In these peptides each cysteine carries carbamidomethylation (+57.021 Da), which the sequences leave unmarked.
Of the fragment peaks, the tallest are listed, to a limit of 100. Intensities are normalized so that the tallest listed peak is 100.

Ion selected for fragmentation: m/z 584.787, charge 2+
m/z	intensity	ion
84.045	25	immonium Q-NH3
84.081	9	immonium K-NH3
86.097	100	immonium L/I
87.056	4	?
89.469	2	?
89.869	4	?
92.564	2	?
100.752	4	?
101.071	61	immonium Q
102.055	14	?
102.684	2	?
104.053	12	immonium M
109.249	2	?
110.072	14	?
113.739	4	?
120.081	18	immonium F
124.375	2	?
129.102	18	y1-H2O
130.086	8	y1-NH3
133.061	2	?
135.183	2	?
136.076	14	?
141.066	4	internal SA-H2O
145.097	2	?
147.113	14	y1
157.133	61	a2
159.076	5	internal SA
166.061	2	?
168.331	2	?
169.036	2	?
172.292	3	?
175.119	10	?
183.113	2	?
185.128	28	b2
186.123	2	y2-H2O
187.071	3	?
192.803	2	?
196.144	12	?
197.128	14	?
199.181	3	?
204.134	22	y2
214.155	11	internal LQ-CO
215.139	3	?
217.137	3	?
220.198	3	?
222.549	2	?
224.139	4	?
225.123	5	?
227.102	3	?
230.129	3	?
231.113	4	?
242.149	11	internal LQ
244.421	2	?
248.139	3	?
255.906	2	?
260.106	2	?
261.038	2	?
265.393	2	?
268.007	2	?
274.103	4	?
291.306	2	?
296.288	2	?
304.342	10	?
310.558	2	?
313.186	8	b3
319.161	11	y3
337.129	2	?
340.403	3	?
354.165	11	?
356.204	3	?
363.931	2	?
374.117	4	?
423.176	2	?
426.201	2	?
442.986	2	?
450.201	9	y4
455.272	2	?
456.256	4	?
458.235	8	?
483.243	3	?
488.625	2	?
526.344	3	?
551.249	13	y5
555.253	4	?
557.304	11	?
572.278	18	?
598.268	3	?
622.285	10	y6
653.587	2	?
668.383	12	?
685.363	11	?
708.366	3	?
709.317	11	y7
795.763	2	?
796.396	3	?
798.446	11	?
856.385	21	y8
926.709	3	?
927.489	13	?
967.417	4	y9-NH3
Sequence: ALQFSATMDGK
Chance of being right: 99%
Modified residues: none | Monoisotopic mass: 1167.5594 Da | Backbone bonds with an ion: 9 of 10 | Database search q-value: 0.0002 | Precursor neutral mass: 1167.559 Da | Order taken from the database: A1-L2

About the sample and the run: The digesting enzyme was trypsin. Instrument used: Q Exactive.